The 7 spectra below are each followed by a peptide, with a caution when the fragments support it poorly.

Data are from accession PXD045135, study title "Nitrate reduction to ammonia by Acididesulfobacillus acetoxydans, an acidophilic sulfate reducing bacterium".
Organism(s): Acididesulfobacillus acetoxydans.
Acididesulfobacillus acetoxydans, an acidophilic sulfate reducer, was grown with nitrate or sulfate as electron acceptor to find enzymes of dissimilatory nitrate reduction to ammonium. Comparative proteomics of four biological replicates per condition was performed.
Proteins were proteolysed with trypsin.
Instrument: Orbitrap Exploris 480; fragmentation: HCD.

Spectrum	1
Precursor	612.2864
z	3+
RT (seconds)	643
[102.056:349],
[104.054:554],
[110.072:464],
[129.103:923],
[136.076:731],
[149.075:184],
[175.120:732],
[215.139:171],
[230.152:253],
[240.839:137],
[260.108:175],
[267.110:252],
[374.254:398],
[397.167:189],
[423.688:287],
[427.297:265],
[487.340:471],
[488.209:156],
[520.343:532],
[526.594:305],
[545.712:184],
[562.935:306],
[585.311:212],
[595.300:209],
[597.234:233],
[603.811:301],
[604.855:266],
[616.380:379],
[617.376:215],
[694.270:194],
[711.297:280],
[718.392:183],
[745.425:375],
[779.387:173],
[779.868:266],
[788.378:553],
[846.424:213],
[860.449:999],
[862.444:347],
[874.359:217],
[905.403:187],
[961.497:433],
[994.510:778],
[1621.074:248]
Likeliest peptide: MQHEANYTDEELAKR
Certainty: 99%
Annotation: 175.12: y1, 374.25: y3, 487.34: y4, 616.38: y5, 745.43: y6, 860.45: y7, 961.50: y8, 788.38: y13++, 260.11: b2, 397.17: b3, 711.30: b6, 874.36: b7, 488.21: b8++, 545.71: b9++, 779.39: y13-H2O++, 779.87: y13-NH3++, 694.27: b6-NH3, 267.11: internal HE, 102.06: E immonium, 104.05: M immonium, 110.07: H immonium, 136.08: Y immonium

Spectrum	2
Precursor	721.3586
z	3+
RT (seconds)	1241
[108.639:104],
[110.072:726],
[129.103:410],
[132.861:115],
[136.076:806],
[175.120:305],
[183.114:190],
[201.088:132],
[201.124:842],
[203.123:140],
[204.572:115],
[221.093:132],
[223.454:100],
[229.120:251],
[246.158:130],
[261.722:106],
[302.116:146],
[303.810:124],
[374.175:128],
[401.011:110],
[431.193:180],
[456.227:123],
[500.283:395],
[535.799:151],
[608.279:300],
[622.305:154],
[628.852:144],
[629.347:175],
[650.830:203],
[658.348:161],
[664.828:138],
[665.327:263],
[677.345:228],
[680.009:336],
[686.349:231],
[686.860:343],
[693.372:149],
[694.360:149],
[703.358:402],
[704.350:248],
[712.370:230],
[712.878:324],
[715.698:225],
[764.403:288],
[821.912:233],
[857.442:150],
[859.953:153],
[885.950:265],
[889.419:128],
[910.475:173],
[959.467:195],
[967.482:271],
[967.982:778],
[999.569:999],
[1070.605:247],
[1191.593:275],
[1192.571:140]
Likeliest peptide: EVYGADGVDWAPEAEAKAKR
Certainty: 99%
Annotation: 175.12: y1, 999.57: y9, 500.28: y9++, 1070.61: y10, 535.80: y10++, 628.85: y11++, 686.35: y12++, 764.40: y14++, 821.91: y15++, 857.44: y16++, 885.95: y17++, 967.48: y18++, 229.12: b2, 677.35: y12-H2O++, 374.18: b3-H2O, 431.19: b4-H2O, 201.12: a2, 715.70: precursor-NH3+++, 201.09: internal EA, 221.09: internal YG, 302.12: internal DW, 136.08: Y immonium

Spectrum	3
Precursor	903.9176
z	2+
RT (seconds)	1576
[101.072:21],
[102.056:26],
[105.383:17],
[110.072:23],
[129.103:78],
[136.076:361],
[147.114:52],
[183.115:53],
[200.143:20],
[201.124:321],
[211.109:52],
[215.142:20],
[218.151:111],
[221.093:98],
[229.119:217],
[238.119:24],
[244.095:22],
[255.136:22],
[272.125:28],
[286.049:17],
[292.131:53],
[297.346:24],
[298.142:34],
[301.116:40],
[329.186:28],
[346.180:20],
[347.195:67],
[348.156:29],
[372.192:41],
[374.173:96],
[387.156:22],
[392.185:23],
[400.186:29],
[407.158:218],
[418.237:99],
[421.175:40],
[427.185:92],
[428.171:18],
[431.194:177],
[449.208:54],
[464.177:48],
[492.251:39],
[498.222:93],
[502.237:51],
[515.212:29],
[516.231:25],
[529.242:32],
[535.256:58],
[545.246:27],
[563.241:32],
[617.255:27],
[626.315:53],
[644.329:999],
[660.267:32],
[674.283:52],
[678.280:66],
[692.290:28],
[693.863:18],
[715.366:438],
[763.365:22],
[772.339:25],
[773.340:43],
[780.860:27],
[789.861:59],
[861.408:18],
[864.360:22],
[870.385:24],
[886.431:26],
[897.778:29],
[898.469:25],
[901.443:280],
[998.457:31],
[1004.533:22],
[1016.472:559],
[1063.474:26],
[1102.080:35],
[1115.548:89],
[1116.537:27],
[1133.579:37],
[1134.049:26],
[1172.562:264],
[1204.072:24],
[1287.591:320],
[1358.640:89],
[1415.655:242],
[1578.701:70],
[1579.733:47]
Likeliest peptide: EVYGADGVDWAPEAEAK
Certainty: 99%
Annotation: 147.11: y1, 218.15: y2, 347.20: y3, 418.24: y4, 644.33: y6, 715.37: y7, 901.44: y8, 1016.47: y9, 1115.55: y10, 1172.56: y11, 1287.59: y12, 1358.64: y13, 1415.66: y14, 1578.70: y15, 789.86: y15++, 229.12: b2, 392.19: b3, 449.21: b4, 692.29: b7, 129.10: y1-H2O, 329.19: y3-H2O, 626.32: y6-H2O, 998.46: y9-H2O, 780.86: y15-H2O++, 211.11: b2-H2O, 374.17: b3-H2O, 431.19: b4-H2O, 502.24: b5-H2O, 617.26: b6-H2O, 674.28: b7-H2O, 773.34: b8-H2O, 102.06: a1, 201.12: a2, 221.09: internal YG, 244.10: internal GAD, 272.13: internal DGV, 292.13: internal YGA, 298.14: internal APE, 301.12: internal GADG, 387.16: internal DGVD, 407.16: internal YGAD, 427.19: internal PEAE, 498.22: internal PEAEA, 136.08: Y immonium

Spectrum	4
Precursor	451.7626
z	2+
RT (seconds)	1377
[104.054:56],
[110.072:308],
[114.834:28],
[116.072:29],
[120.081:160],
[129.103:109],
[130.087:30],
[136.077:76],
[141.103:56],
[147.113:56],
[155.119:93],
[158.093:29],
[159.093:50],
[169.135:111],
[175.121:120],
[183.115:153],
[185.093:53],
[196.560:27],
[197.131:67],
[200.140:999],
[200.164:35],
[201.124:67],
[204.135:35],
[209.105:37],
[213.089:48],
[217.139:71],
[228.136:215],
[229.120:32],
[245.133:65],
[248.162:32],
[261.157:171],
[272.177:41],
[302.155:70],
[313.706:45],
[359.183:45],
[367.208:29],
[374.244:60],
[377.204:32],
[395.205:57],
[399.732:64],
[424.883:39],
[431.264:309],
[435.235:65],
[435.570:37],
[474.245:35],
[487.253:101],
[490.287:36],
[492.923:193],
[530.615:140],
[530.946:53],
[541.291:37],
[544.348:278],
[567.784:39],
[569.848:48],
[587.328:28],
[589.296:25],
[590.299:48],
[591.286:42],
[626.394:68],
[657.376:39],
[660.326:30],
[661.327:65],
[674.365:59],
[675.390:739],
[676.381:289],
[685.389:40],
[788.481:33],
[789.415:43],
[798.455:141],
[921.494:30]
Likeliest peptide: NIMIGLGGK
Certainty: 99%
Annotation: 147.11: y1, 204.14: y2, 261.16: y3, 374.24: y4, 431.26: y5, 544.35: y6, 675.39: y7, 788.48: y8, 228.14: b2, 129.10: y1-H2O, 130.09: y1-NH3, 200.14: a2, 217.14: internal IM-CO, 245.13: internal IM, 302.16: internal MIG, 104.05: M immonium

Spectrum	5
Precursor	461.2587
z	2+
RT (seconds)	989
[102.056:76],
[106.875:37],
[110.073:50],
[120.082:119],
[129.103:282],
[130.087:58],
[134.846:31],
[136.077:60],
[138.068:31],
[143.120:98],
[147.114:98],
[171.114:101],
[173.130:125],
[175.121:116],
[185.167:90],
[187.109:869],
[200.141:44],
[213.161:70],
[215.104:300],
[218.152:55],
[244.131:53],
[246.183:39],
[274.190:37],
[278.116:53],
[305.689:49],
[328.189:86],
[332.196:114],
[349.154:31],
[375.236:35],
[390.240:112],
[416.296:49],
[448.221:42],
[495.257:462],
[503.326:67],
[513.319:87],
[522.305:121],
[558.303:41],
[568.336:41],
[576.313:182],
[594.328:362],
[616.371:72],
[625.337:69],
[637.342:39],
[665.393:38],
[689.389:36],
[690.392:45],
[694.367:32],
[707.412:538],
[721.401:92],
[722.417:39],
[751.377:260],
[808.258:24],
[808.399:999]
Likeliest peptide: DVLVYGGAK
Certainty: 99%
Annotation: 147.11: y1, 218.15: y2, 332.20: y4, 495.26: y5, 594.33: y6, 707.41: y7, 215.10: b2, 328.19: b3, 129.10: y1-H2O, 130.09: y1-NH3, 200.14: y2-H2O, 690.39: y7-NH3, 187.11: a2, 185.17: internal VL-CO, 213.16: internal VL, 278.12: internal YGG, 349.15: internal YGGA, 136.08: Y immonium
Looks chimeric with: IGGGDFTVR, 2+, precursor 461.24. Ions: 171.11: b2, 175.12: y1, 274.19: y2, 375.24: y3, 522.31: y4, 751.38: y7, 808.40: y8

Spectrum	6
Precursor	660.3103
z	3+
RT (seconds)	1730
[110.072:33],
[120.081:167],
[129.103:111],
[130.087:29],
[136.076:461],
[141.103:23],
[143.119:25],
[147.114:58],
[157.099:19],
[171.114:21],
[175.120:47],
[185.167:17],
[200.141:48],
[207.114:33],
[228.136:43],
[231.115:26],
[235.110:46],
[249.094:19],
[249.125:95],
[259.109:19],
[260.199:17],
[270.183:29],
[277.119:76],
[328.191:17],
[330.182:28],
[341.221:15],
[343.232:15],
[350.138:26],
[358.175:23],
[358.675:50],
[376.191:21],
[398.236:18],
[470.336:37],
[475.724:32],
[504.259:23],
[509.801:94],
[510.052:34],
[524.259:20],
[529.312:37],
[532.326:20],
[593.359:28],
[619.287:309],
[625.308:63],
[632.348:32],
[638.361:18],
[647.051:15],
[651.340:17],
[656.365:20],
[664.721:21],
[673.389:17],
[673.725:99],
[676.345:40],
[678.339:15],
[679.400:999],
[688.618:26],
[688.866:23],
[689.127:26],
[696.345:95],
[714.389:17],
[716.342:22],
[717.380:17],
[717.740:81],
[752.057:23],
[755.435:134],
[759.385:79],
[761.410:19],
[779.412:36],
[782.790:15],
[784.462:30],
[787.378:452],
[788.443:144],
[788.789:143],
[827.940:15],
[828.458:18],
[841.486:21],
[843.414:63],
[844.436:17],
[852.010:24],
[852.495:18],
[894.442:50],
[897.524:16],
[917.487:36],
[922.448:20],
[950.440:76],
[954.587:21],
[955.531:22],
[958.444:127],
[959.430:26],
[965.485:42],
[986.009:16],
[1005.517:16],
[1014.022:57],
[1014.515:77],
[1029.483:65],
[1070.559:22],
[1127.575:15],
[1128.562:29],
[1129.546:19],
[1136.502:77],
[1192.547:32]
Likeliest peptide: RFEADPAYADFATMM[+15.9949]VK
Certainty: 65%
Runners-up: RFEADPAYADFATM[+15.9949]MVK (confidence 35%)
Annotation, taking the likeliest candidate: 147.11: y1, 524.26: y4, 625.31: y5, 696.35: y6, 843.41: y7, 958.44: y8, 1029.48: y9, 1192.55: y10, 504.26: b4, 619.29: b5, 716.34: b6, 358.68: b6++, 787.38: b7, 950.44: b8, 475.72: b8++, 1136.50: b10, 129.10: y1-H2O, 130.09: y1-NH3, 376.19: y3-NH3, 632.35: y6-CH4SO, 678.34: y6-H2O, 779.41: y7-CH4SO, 894.44: y8-CH4SO, 965.49: y9-CH4SO, 759.39: a7, 922.45: a8, 350.14: internal YAD, 120.08: F immonium, 136.08: Y immonium

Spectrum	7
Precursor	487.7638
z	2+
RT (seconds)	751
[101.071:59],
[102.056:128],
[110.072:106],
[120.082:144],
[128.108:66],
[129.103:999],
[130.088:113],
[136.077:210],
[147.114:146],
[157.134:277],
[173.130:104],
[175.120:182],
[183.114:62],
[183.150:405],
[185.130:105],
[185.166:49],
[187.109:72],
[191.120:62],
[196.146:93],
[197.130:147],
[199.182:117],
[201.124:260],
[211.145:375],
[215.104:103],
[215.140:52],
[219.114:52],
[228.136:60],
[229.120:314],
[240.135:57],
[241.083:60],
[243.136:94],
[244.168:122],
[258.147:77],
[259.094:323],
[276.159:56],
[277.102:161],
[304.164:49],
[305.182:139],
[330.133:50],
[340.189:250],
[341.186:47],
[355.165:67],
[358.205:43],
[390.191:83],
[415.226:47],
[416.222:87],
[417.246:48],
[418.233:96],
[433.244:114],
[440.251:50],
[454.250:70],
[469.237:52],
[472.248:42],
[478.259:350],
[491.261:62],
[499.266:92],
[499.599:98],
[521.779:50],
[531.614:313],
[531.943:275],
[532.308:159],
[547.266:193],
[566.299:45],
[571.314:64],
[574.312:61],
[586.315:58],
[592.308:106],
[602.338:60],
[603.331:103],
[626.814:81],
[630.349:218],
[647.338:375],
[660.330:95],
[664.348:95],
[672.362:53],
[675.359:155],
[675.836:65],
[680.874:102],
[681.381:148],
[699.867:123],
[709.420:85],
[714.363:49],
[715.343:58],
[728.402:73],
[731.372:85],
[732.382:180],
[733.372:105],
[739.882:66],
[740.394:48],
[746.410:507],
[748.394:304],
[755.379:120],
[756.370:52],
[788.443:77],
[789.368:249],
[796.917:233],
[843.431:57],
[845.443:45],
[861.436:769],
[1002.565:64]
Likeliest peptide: IDVDVQTGK
Certainty: 99%
Annotation: 147.11: y1, 305.18: y3, 433.24: y4, 532.31: y5, 647.34: y6, 746.41: y7, 861.44: y8, 229.12: b2, 129.10: y1-H2O, 130.09: y1-NH3, 187.11: y2-NH3, 415.23: y4-H2O, 416.22: y4-NH3, 258.15: y5-NH3++, 728.40: y7-H2O, 843.43: y8-H2O, 201.12: a2, 330.13: internal DVD, 101.07: Q immonium